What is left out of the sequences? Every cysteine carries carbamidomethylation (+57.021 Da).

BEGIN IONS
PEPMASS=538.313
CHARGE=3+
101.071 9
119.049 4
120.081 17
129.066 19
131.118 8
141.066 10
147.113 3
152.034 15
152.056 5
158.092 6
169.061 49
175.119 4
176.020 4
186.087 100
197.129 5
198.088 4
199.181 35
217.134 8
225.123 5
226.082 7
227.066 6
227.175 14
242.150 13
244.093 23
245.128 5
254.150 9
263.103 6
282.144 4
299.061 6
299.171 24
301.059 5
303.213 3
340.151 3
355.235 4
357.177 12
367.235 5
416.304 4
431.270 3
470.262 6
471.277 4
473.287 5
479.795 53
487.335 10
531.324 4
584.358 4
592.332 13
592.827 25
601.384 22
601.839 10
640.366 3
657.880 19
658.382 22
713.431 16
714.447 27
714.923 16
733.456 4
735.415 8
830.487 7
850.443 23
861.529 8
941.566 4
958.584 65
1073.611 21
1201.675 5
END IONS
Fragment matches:
ion	m/z
y1 +K	147.11
y2 +R	303.21
y3 +L	416.30
y4 +A	487.34
y5 +N	601.38
y7 +FL	861.53
y7 2+	431.27
y8 +P	958.58
y8 2+	479.80
y9 +D	1073.61
y10 +Q	1201.68
y11 2+ +L	657.88
b2 +GQ	186.09
b3 +L	299.17
y5-NH3	584.36
y8-NH3	941.57
y8-NH3 2+	471.28
y10-H2O 2+	592.33
y10-NH3 2+	592.83
b2-NH3	169.06
b3-NH3	282.14
a2	158.09
internal LL-CO	199.18
internal PF-CO	217.13
internal LL	227.18
internal QL	242.15
internal QD	244.09
internal PF	245.13
internal QLL	355.24
internal LQD	357.18
internal LLQD	470.26
Q immonium	101.07
F immonium	120.08
y11 2+ iso1	658.38
Candidates, best first: {"GQLLQDPFLNALRK": "99%"}
Formula: C73H121N21O20; Share of listed intensity explained: 71%; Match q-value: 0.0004; Protein: RNA-binding protein Hfq (hfq, Q2SWD9); Protein positions: 5-18; Species: Burkholderia thailandensis

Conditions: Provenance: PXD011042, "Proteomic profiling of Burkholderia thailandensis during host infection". The study covers Homo sapiens and Burkholderia thailandensis. Recorded for this sample: extract: total lysate (input); fraction: gel band 10. Enzyme used for proteolysis: trypsin. Data were collected on Q Exactive.